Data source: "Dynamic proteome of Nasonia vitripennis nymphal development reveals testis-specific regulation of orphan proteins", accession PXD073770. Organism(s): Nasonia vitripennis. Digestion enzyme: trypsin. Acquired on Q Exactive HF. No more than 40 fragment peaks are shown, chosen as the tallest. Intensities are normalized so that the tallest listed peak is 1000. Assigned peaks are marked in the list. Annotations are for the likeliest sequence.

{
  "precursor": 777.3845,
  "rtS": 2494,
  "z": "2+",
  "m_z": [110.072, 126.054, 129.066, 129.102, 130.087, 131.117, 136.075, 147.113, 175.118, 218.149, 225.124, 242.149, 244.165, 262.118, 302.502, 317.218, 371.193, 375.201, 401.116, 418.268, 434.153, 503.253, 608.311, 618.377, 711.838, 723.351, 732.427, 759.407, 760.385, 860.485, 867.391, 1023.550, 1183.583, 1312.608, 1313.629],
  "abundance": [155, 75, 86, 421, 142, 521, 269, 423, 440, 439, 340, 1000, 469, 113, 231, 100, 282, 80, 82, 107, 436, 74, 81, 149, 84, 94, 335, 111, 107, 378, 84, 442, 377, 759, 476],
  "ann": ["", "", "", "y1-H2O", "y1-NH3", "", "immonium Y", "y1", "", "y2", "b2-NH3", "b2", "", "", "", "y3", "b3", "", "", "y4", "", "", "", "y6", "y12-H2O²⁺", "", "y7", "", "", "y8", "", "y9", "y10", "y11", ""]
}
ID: LQEC(+57.02)YQNSLTVAK
Conf.: 0.99
Close rivals: n/a
Mods: carbamidomethylation on C4
Formula: C66H108N18O23S
Intensity explained: 62%
Bonds covered: 10 of 12
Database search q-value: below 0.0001
Organism: Nasonia vitripennis
Observed mass: 1552.754 Da